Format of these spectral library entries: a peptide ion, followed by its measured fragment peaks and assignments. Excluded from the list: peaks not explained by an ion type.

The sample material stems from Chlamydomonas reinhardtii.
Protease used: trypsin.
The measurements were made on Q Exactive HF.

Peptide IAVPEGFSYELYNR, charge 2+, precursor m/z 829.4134
185.128  3 b2
199.108  1 internal PE-CO
227.102  2 internal PE
284.124  2 internal PEG
452.219  1 y3
565.311  2 y4
694.356  3 y5
857.407  5 y6
944.452  20 y7
1091.520  4 y8
1148.534  49 y9
1277.587  31 y10
1374.632  100 y11
How sure: 0.99

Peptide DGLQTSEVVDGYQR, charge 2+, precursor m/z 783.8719
175.118  7 y1
286.140  7 b3
497.233  5 b5-H2O
523.262  57 y4
638.283  38 y5
737.355  44 y6
836.423  40 y7
965.466  47 y8
1052.496  95 y9
1153.539  100 y10
How sure: 0.99

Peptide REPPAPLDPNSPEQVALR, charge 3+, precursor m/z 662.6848
175.119  10 y1
192.102  2 b3^2
286.151  3 b2
299.133  4 internal PNS
326.172  7 internal PLD
359.239  4 y3
406.735  5 y7^2
463.232  1 b4-NH3
523.300  11 a5
544.284  7 b10^2
551.293  42 b5
715.399  10 y6
812.461  71 y7
876.453  100 b8
882.451  69 y8-NH3
899.490  24 y8
1110.582  60 y10
How sure: 0.99